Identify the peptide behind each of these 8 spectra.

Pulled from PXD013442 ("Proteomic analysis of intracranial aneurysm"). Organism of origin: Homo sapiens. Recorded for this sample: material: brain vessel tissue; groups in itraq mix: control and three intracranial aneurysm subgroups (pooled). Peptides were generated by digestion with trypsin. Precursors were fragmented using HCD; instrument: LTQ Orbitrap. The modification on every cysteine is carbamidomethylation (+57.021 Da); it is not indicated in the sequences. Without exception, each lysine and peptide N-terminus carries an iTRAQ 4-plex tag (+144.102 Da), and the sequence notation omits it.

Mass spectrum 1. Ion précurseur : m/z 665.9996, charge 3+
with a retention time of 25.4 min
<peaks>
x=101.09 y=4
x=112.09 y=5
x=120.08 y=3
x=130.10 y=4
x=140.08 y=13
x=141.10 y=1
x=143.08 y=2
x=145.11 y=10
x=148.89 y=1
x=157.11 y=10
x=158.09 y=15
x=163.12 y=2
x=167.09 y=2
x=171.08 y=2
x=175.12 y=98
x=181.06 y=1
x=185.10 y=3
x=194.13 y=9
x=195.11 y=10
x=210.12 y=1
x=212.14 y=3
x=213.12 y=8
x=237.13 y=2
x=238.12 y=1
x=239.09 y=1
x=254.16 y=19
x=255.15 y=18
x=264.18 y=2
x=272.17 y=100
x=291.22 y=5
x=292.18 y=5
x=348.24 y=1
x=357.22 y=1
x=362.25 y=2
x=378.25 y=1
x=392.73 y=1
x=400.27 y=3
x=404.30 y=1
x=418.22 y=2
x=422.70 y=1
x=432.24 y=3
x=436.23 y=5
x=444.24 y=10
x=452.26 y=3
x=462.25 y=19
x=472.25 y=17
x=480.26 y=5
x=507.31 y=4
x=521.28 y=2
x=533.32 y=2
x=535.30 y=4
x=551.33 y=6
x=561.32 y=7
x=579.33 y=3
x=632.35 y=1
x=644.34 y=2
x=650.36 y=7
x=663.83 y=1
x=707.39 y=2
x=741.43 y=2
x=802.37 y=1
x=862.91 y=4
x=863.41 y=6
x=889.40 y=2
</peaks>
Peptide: FSTVAGESGSADTVRDPR [high]
Matched intensity: 74%
Matched peaks:
<peaks>
x=101.09 y=4 = ?
x=112.09 y=5 = imm. R-NH3
x=120.08 y=3 = imm. F
x=130.10 y=4 = ?
x=140.08 y=13 = ?
x=141.10 y=1 = ?
x=143.08 y=2 = ?
x=145.11 y=10 = cleaved tag
x=148.89 y=1 = ?
x=157.11 y=10 = y1-H2O
x=158.09 y=15 = y1-NH3
x=163.12 y=2 = ?
x=167.09 y=2 = ?
x=171.08 y=2 = ?
x=175.12 y=98 = y1
x=181.06 y=1 = ?
x=185.10 y=3 = ?
x=194.13 y=9 = ?
x=195.11 y=10 = ?
x=210.12 y=1 = ?
x=212.14 y=3 = ?
x=213.12 y=8 = ?
x=237.13 y=2 = ?
x=238.12 y=1 = ?
x=239.09 y=1 = ?
x=254.16 y=19 = y2-H2O
x=255.15 y=18 = y2-NH3
x=264.18 y=2 = a1
x=272.17 y=100 = y2
x=291.22 y=5 = ?
x=292.18 y=5 = b1
x=348.24 y=1 = ?
x=357.22 y=1 = int TVR
x=362.25 y=2 = ?
x=378.25 y=1 = ?
x=392.73 y=1 = ?
x=400.27 y=3 = ?
x=404.30 y=1 = ?
x=418.22 y=2 = ?
x=422.70 y=1 = ?
x=432.24 y=3 = ?
x=436.23 y=5 = ?
x=444.24 y=10 = ?
x=452.26 y=3 = a3
x=462.25 y=19 = b3-H2O
x=472.25 y=17 = int DTVR
x=480.26 y=5 = b3
x=507.31 y=4 = ?
x=521.28 y=2 = ?
x=533.32 y=2 = ?
x=535.30 y=4 = ?
x=551.33 y=6 = a4
x=561.32 y=7 = b4-H2O
x=579.33 y=3 = b4
x=632.35 y=1 = b5-H2O
x=644.34 y=2 = ?
x=650.36 y=7 = b5
x=663.83 y=1 = ?
x=707.39 y=2 = b6
x=741.43 y=2 = ?
x=802.37 y=1 = ?
x=862.91 y=4 = b16 2+
x=863.41 y=6 = b16 2+ M+1
x=889.40 y=2 = ?
</peaks>

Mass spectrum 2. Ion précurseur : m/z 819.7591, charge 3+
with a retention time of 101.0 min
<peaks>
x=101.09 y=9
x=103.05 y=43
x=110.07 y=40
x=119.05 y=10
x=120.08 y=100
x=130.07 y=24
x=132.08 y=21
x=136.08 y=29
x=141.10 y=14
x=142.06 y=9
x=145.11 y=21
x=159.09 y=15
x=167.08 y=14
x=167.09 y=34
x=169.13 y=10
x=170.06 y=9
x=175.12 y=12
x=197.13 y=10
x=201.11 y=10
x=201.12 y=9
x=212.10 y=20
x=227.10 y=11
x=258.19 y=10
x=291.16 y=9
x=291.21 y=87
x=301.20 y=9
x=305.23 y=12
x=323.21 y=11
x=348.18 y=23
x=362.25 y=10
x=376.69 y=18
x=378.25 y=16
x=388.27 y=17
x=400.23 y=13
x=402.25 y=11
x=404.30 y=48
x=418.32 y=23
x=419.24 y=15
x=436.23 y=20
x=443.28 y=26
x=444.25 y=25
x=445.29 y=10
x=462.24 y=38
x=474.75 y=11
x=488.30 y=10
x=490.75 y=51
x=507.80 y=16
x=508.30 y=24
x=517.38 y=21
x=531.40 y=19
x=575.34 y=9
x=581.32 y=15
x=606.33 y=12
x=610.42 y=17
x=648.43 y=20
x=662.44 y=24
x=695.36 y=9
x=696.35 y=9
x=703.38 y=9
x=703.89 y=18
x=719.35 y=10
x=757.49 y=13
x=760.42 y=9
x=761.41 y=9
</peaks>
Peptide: RPVLFQEYLDIDQM[Oxidation]IFNR [high]
Matched intensity: 21%
Matched peaks:
<peaks>
x=101.09 y=9 = ?
x=103.05 y=43 = ?
x=110.07 y=40 = ?
x=119.05 y=10 = ?
x=120.08 y=100 = imm. F
x=130.07 y=24 = ?
x=132.08 y=21 = ?
x=136.08 y=29 = imm. Y
x=141.10 y=14 = ?
x=142.06 y=9 = ?
x=145.11 y=21 = ?
x=159.09 y=15 = ?
x=167.08 y=14 = ?
x=167.09 y=34 = ?
x=169.13 y=10 = ?
x=170.06 y=9 = ?
x=175.12 y=12 = y1
x=197.13 y=10 = ?
x=201.11 y=10 = ?
x=201.12 y=9 = ?
x=212.10 y=20 = ?
x=227.10 y=11 = ?
x=258.19 y=10 = ?
x=291.16 y=9 = ?
x=291.21 y=87 = ?
x=301.20 y=9 = ?
x=305.23 y=12 = ?
x=323.21 y=11 = ?
x=348.18 y=23 = ?
x=362.25 y=10 = ?
x=376.69 y=18 = ?
x=378.25 y=16 = ?
x=388.27 y=17 = ?
x=400.23 y=13 = ?
x=402.25 y=11 = ?
x=404.30 y=48 = ?
x=418.32 y=23 = ?
x=419.24 y=15 = ?
x=436.23 y=20 = y3
x=443.28 y=26 = b6 2+
x=444.25 y=25 = ?
x=445.29 y=10 = ?
x=462.24 y=38 = ?
x=474.75 y=11 = ?
x=488.30 y=10 = ?
x=490.75 y=51 = ?
x=507.80 y=16 = b7 2+
x=508.30 y=24 = ?
x=517.38 y=21 = ?
x=531.40 y=19 = ?
x=575.34 y=9 = ?
x=581.32 y=15 = ?
x=606.33 y=12 = ?
x=610.42 y=17 = b4
x=648.43 y=20 = ?
x=662.44 y=24 = ?
x=695.36 y=9 = ?
x=696.35 y=9 = y5
x=703.38 y=9 = b10 2+
x=703.89 y=18 = ?
x=719.35 y=10 = ?
x=757.49 y=13 = b5
x=760.42 y=9 = y6-CH4SO
x=761.41 y=9 = ?
</peaks>

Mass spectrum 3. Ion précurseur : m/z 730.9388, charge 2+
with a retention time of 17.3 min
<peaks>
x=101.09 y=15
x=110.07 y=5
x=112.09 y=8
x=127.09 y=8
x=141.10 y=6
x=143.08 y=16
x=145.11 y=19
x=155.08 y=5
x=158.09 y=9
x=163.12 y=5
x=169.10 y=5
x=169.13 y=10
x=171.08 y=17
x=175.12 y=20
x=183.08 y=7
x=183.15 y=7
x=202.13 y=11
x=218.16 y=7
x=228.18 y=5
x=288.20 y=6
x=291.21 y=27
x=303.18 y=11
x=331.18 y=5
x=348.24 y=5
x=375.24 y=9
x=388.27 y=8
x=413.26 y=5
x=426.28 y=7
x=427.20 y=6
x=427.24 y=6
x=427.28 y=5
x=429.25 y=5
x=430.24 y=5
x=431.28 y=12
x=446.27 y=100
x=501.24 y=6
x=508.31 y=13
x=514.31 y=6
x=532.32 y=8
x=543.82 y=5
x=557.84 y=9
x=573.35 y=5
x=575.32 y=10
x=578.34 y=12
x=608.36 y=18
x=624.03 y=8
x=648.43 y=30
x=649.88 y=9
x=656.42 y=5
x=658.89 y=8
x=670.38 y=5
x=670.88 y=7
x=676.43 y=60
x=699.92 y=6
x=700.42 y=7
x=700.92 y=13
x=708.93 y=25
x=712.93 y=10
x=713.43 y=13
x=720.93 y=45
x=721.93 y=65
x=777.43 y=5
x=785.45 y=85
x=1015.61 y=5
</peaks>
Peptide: TTGKPIEASIR [very high]
Matched intensity: 57%
Matched peaks:
<peaks>
x=101.09 y=15 = ?
x=110.07 y=5 = ?
x=112.09 y=8 = imm. R-NH3
x=127.09 y=8 = ?
x=141.10 y=6 = ?
x=143.08 y=16 = ?
x=145.11 y=19 = cleaved tag
x=155.08 y=5 = ?
x=158.09 y=9 = y1-NH3
x=163.12 y=5 = ?
x=169.10 y=5 = ?
x=169.13 y=10 = ?
x=171.08 y=17 = ?
x=175.12 y=20 = y1
x=183.08 y=7 = ?
x=183.15 y=7 = ?
x=202.13 y=11 = ?
x=218.16 y=7 = a1
x=228.18 y=5 = ?
x=288.20 y=6 = y2
x=291.21 y=27 = ?
x=303.18 y=11 = ?
x=331.18 y=5 = ?
x=348.24 y=5 = ?
x=375.24 y=9 = y3
x=388.27 y=8 = ?
x=413.26 y=5 = int TGK-H2O
x=426.28 y=7 = ?
x=427.20 y=6 = ?
x=427.24 y=6 = ?
x=427.28 y=5 = int GKP
x=429.25 y=5 = y4-NH3
x=430.24 y=5 = ?
x=431.28 y=12 = int TGK
x=446.27 y=100 = y4
x=501.24 y=6 = ?
x=508.31 y=13 = b7 2+
x=514.31 y=6 = ?
x=532.32 y=8 = ?
x=543.82 y=5 = b8 2+
x=557.84 y=9 = y9 2+
x=573.35 y=5 = ?
x=575.32 y=10 = y5
x=578.34 y=12 = b9-H2O 2+
x=608.36 y=18 = y10 2+
x=624.03 y=8 = ?
x=648.43 y=30 = a4
x=649.88 y=9 = ?
x=656.42 y=5 = ?
x=658.89 y=8 = ?
x=670.38 y=5 = ?
x=670.88 y=7 = ?
x=676.43 y=60 = b4
x=699.92 y=6 = ?
x=700.42 y=7 = ?
x=700.92 y=13 = ?
x=708.93 y=25 = ?
x=712.93 y=10 = ?
x=713.43 y=13 = ?
x=720.93 y=45 = ?
x=721.93 y=65 = prec-H2O 2+
x=777.43 y=5 = ?
x=785.45 y=85 = y7
x=1015.61 y=5 = b7
</peaks>

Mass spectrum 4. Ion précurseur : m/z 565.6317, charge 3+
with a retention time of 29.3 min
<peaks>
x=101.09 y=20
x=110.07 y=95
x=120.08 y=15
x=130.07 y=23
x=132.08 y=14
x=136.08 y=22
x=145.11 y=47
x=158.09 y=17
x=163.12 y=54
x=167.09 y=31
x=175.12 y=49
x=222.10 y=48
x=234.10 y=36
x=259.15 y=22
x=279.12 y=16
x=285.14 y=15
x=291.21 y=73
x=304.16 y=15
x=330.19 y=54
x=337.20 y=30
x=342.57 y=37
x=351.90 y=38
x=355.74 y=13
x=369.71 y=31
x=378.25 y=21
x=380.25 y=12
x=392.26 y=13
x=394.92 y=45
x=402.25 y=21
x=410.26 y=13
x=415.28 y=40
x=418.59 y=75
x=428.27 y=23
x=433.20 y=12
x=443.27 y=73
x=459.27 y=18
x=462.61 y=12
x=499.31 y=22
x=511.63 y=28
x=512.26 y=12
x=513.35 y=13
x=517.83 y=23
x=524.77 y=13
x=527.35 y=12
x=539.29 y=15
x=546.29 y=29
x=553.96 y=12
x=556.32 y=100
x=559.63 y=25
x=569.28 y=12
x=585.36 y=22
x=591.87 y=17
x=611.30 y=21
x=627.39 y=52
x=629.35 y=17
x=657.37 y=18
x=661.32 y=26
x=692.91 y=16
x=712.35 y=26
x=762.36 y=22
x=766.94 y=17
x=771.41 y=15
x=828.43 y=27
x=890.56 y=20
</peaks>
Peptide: NALWHTGNTPGQVR [very high]
Matched intensity: 36%
Matched peaks:
<peaks>
x=101.09 y=20 = ?
x=110.07 y=95 = imm. H
x=120.08 y=15 = ?
x=130.07 y=23 = ?
x=132.08 y=14 = ?
x=136.08 y=22 = ?
x=145.11 y=47 = cleaved tag
x=158.09 y=17 = y1-NH3
x=163.12 y=54 = ?
x=167.09 y=31 = ?
x=175.12 y=49 = y1
x=222.10 y=48 = ?
x=234.10 y=36 = ?
x=259.15 y=22 = b1
x=279.12 y=16 = ?
x=285.14 y=15 = ?
x=291.21 y=73 = ?
x=304.16 y=15 = ?
x=330.19 y=54 = b2
x=337.20 y=30 = ?
x=342.57 y=37 = ?
x=351.90 y=38 = ?
x=355.74 y=13 = ?
x=369.71 y=31 = ?
x=378.25 y=21 = ?
x=380.25 y=12 = ?
x=392.26 y=13 = ?
x=394.92 y=45 = ?
x=402.25 y=21 = y3
x=410.26 y=13 = ?
x=415.28 y=40 = a3
x=418.59 y=75 = ?
x=428.27 y=23 = ?
x=433.20 y=12 = ?
x=443.27 y=73 = b3
x=459.27 y=18 = y4
x=462.61 y=12 = ?
x=499.31 y=22 = ?
x=511.63 y=28 = ?
x=512.26 y=12 = ?
x=513.35 y=13 = ?
x=517.83 y=23 = ?
x=524.77 y=13 = y10-H2O 2+
x=527.35 y=12 = ?
x=539.29 y=15 = y5-NH3
x=546.29 y=29 = ?
x=553.96 y=12 = ?
x=556.32 y=100 = y5
x=559.63 y=25 = prec-H2O 3+
x=569.28 y=12 = ?
x=585.36 y=22 = ?
x=591.87 y=17 = ?
x=611.30 y=21 = ?
x=627.39 y=52 = ?
x=629.35 y=17 = b4
x=657.37 y=18 = y6
x=661.32 y=26 = ?
x=692.91 y=16 = ?
x=712.35 y=26 = ?
x=762.36 y=22 = ?
x=766.94 y=17 = ?
x=771.41 y=15 = y7
x=828.43 y=27 = y8
x=890.56 y=20 = ?
</peaks>

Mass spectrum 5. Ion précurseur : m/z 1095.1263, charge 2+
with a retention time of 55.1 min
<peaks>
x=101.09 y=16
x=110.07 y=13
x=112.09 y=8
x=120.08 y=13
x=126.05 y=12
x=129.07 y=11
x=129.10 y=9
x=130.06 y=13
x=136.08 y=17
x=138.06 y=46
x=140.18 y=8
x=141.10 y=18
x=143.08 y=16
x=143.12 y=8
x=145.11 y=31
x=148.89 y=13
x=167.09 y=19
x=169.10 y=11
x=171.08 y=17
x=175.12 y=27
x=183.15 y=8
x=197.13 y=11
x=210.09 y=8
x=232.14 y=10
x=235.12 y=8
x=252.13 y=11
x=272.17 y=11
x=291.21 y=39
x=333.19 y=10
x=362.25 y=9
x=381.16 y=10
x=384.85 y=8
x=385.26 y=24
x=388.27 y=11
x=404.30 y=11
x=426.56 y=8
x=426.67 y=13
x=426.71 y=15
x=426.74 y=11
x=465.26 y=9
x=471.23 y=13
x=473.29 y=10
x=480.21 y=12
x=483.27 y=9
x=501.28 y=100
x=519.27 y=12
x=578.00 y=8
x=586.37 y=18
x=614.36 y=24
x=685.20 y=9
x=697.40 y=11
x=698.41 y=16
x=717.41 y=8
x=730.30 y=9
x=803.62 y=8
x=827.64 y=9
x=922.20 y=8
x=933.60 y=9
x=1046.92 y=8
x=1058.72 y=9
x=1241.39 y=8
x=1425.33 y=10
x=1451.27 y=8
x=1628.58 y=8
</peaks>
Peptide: STPAITLESPDIKYPLR [high]
Matched intensity: 34%
Matched peaks:
<peaks>
x=101.09 y=16 = ?
x=110.07 y=13 = ?
x=112.09 y=8 = imm. R-NH3
x=120.08 y=13 = ?
x=126.05 y=12 = ?
x=129.07 y=11 = ?
x=129.10 y=9 = ?
x=130.06 y=13 = ?
x=136.08 y=17 = imm. Y
x=138.06 y=46 = ?
x=140.18 y=8 = ?
x=141.10 y=18 = ?
x=143.08 y=16 = ?
x=143.12 y=8 = ?
x=145.11 y=31 = cleaved tag
x=148.89 y=13 = ?
x=167.09 y=19 = ?
x=169.10 y=11 = ?
x=171.08 y=17 = ?
x=175.12 y=27 = y1
x=183.15 y=8 = ?
x=197.13 y=11 = ?
x=210.09 y=8 = ?
x=232.14 y=10 = b1
x=235.12 y=8 = ?
x=252.13 y=11 = ?
x=272.17 y=11 = ?
x=291.21 y=39 = ?
x=333.19 y=10 = b2
x=362.25 y=9 = ?
x=381.16 y=10 = ?
x=384.85 y=8 = ?
x=385.26 y=24 = y3
x=388.27 y=11 = ?
x=404.30 y=11 = ?
x=426.56 y=8 = ?
x=426.67 y=13 = ?
x=426.71 y=15 = ?
x=426.74 y=11 = ?
x=465.26 y=9 = ?
x=471.23 y=13 = ?
x=473.29 y=10 = a4
x=480.21 y=12 = ?
x=483.27 y=9 = b4-H2O
x=501.28 y=100 = b4
x=519.27 y=12 = ?
x=578.00 y=8 = ?
x=586.37 y=18 = a5
x=614.36 y=24 = b5
x=685.20 y=9 = ?
x=697.40 y=11 = b6-H2O
x=698.41 y=16 = ?
x=717.41 y=8 = ?
x=730.30 y=9 = ?
x=803.62 y=8 = ?
x=827.64 y=9 = ?
x=922.20 y=8 = ?
x=933.60 y=9 = y6
x=1046.92 y=8 = ?
x=1058.72 y=9 = ?
x=1241.39 y=8 = ?
x=1425.33 y=10 = ?
x=1451.27 y=8 = ?
x=1628.58 y=8 = ?
</peaks>

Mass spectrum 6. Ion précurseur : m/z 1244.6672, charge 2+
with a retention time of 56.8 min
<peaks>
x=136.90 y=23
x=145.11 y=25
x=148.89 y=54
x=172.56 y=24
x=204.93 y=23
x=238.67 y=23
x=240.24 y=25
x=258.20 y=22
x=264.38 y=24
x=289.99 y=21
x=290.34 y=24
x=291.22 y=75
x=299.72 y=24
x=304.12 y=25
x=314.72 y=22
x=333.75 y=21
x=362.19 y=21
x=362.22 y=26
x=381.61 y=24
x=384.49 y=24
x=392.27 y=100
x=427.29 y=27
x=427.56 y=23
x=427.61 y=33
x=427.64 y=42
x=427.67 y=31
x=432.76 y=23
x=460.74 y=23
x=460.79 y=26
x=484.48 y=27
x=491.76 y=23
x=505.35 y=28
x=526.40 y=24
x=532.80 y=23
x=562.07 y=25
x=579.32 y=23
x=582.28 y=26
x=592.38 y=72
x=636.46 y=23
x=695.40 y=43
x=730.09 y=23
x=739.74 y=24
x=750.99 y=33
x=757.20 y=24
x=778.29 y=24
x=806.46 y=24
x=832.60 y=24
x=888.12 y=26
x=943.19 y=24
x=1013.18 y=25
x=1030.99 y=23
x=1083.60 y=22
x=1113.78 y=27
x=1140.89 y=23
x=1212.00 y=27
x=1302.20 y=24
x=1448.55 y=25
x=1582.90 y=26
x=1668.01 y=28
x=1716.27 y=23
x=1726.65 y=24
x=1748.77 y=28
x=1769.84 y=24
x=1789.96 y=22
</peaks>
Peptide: LVSNHSLHETSSVFVDSLTK [high]
Matched intensity: 20%
Matched peaks:
<peaks>
x=136.90 y=23 = ?
x=145.11 y=25 = ?
x=148.89 y=54 = ?
x=172.56 y=24 = ?
x=204.93 y=23 = ?
x=238.67 y=23 = ?
x=240.24 y=25 = ?
x=258.20 y=22 = b1
x=264.38 y=24 = ?
x=289.99 y=21 = ?
x=290.34 y=24 = ?
x=291.22 y=75 = y1
x=299.72 y=24 = ?
x=304.12 y=25 = ?
x=314.72 y=22 = ?
x=333.75 y=21 = ?
x=362.19 y=21 = ?
x=362.22 y=26 = ?
x=381.61 y=24 = ?
x=384.49 y=24 = ?
x=392.27 y=100 = y2
x=427.29 y=27 = ?
x=427.56 y=23 = ?
x=427.61 y=33 = ?
x=427.64 y=42 = ?
x=427.67 y=31 = ?
x=432.76 y=23 = ?
x=460.74 y=23 = ?
x=460.79 y=26 = ?
x=484.48 y=27 = ?
x=491.76 y=23 = ?
x=505.35 y=28 = y3
x=526.40 y=24 = ?
x=532.80 y=23 = ?
x=562.07 y=25 = ?
x=579.32 y=23 = ?
x=582.28 y=26 = ?
x=592.38 y=72 = y4
x=636.46 y=23 = ?
x=695.40 y=43 = b5
x=730.09 y=23 = ?
x=739.74 y=24 = ?
x=750.99 y=33 = ?
x=757.20 y=24 = ?
x=778.29 y=24 = ?
x=806.46 y=24 = y6
x=832.60 y=24 = ?
x=888.12 y=26 = ?
x=943.19 y=24 = ?
x=1013.18 y=25 = ?
x=1030.99 y=23 = ?
x=1083.60 y=22 = ?
x=1113.78 y=27 = ?
x=1140.89 y=23 = ?
x=1212.00 y=27 = ?
x=1302.20 y=24 = ?
x=1448.55 y=25 = ?
x=1582.90 y=26 = ?
x=1668.01 y=28 = ?
x=1716.27 y=23 = ?
x=1726.65 y=24 = ?
x=1748.77 y=28 = ?
x=1769.84 y=24 = ?
x=1789.96 y=22 = ?
</peaks>

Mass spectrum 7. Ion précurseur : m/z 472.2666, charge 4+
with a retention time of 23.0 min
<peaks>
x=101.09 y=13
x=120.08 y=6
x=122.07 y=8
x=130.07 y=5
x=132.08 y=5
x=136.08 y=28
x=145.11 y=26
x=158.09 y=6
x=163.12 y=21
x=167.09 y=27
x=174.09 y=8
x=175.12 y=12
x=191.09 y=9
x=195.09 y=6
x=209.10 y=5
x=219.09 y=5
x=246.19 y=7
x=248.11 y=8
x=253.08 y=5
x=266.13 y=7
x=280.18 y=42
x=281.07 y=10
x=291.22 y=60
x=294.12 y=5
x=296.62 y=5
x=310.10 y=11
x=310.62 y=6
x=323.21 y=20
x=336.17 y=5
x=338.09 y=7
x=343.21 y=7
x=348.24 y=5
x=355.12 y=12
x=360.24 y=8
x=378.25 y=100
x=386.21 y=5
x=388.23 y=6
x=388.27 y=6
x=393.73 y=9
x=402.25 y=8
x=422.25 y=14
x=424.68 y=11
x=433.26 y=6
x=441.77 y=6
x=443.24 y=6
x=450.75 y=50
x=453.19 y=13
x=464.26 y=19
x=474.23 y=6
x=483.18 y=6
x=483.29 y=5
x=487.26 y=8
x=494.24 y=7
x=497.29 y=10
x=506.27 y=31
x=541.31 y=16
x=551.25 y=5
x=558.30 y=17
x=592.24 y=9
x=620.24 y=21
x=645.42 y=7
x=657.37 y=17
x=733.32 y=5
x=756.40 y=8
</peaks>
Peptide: KLDYGQHVVAGTPGR [very high]
Matched intensity: 18%
Matched peaks:
<peaks>
x=101.09 y=13 = ?
x=120.08 y=6 = ?
x=122.07 y=8 = ?
x=130.07 y=5 = ?
x=132.08 y=5 = ?
x=136.08 y=28 = imm. Y
x=145.11 y=26 = cleaved tag
x=158.09 y=6 = y1-NH3
x=163.12 y=21 = ?
x=167.09 y=27 = ?
x=174.09 y=8 = ?
x=175.12 y=12 = y1
x=191.09 y=9 = ?
x=195.09 y=6 = ?
x=209.10 y=5 = ?
x=219.09 y=5 = ?
x=246.19 y=7 = ?
x=248.11 y=8 = ?
x=253.08 y=5 = ?
x=266.13 y=7 = ?
x=280.18 y=42 = ?
x=281.07 y=10 = ?
x=291.22 y=60 = ?
x=294.12 y=5 = ?
x=296.62 y=5 = ?
x=310.10 y=11 = ?
x=310.62 y=6 = ?
x=323.21 y=20 = b3 2+
x=336.17 y=5 = ?
x=338.09 y=7 = ?
x=343.21 y=7 = ?
x=348.24 y=5 = ?
x=355.12 y=12 = ?
x=360.24 y=8 = ?
x=378.25 y=100 = ?
x=386.21 y=5 = ?
x=388.23 y=6 = ?
x=388.27 y=6 = ?
x=393.73 y=9 = ?
x=402.25 y=8 = ?
x=422.25 y=14 = ?
x=424.68 y=11 = ?
x=433.26 y=6 = b5 2+
x=441.77 y=6 = ?
x=443.24 y=6 = ?
x=450.75 y=50 = ?
x=453.19 y=13 = ?
x=464.26 y=19 = ?
x=474.23 y=6 = ?
x=483.18 y=6 = ?
x=483.29 y=5 = ?
x=487.26 y=8 = y5
x=494.24 y=7 = ?
x=497.29 y=10 = b6 2+
x=506.27 y=31 = ?
x=541.31 y=16 = ?
x=551.25 y=5 = ?
x=558.30 y=17 = y6
x=592.24 y=9 = ?
x=620.24 y=21 = ?
x=645.42 y=7 = b3
x=657.37 y=17 = y7
x=733.32 y=5 = ?
x=756.40 y=8 = ?
</peaks>

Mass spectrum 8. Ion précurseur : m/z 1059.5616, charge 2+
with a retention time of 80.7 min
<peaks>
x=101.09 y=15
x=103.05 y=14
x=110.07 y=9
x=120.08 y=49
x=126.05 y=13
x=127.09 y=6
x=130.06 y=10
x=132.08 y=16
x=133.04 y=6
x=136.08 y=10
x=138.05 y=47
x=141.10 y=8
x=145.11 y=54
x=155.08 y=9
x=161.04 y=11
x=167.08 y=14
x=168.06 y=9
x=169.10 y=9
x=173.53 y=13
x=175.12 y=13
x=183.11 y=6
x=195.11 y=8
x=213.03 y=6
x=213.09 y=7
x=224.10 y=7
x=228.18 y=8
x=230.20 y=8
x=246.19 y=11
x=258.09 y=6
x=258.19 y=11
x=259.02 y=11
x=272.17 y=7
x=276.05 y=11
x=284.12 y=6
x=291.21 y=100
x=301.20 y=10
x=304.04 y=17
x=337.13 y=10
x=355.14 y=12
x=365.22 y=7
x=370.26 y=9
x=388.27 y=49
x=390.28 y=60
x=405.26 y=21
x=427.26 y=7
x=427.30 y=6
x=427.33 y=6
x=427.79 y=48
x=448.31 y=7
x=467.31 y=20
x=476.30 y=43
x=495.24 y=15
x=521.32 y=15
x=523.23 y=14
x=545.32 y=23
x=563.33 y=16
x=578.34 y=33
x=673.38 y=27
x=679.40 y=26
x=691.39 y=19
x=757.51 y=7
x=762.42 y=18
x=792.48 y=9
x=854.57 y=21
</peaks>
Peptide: IFASQASGFSDALTGMVK [very high]
Matched intensity: 48%
Matched peaks:
<peaks>
x=101.09 y=15 = ?
x=103.05 y=14 = ?
x=110.07 y=9 = ?
x=120.08 y=49 = imm. F
x=126.05 y=13 = ?
x=127.09 y=6 = ?
x=130.06 y=10 = ?
x=132.08 y=16 = ?
x=133.04 y=6 = ?
x=136.08 y=10 = ?
x=138.05 y=47 = ?
x=141.10 y=8 = ?
x=145.11 y=54 = cleaved tag
x=155.08 y=9 = ?
x=161.04 y=11 = ?
x=167.08 y=14 = ?
x=168.06 y=9 = ?
x=169.10 y=9 = ?
x=173.53 y=13 = ?
x=175.12 y=13 = ?
x=183.11 y=6 = ?
x=195.11 y=8 = ?
x=213.03 y=6 = ?
x=213.09 y=7 = ?
x=224.10 y=7 = ?
x=228.18 y=8 = ?
x=230.20 y=8 = a1
x=246.19 y=11 = ?
x=258.09 y=6 = ?
x=258.19 y=11 = b1
x=259.02 y=11 = ?
x=272.17 y=7 = ?
x=276.05 y=11 = ?
x=284.12 y=6 = ?
x=291.21 y=100 = y1
x=301.20 y=10 = ?
x=304.04 y=17 = ?
x=337.13 y=10 = ?
x=355.14 y=12 = ?
x=365.22 y=7 = ?
x=370.26 y=9 = ?
x=388.27 y=49 = ?
x=390.28 y=60 = y2
x=405.26 y=21 = b2
x=427.26 y=7 = ?
x=427.30 y=6 = ?
x=427.33 y=6 = ?
x=427.79 y=48 = ?
x=448.31 y=7 = a3
x=467.31 y=20 = ?
x=476.30 y=43 = b3
x=495.24 y=15 = ?
x=521.32 y=15 = y3
x=523.23 y=14 = ?
x=545.32 y=23 = b4-H2O
x=563.33 y=16 = b4
x=578.34 y=33 = y4
x=673.38 y=27 = b5-H2O
x=679.40 y=26 = y5
x=691.39 y=19 = b5
x=757.51 y=7 = ?
x=762.42 y=18 = b6
x=792.48 y=9 = y6
x=854.57 y=21 = ?
</peaks>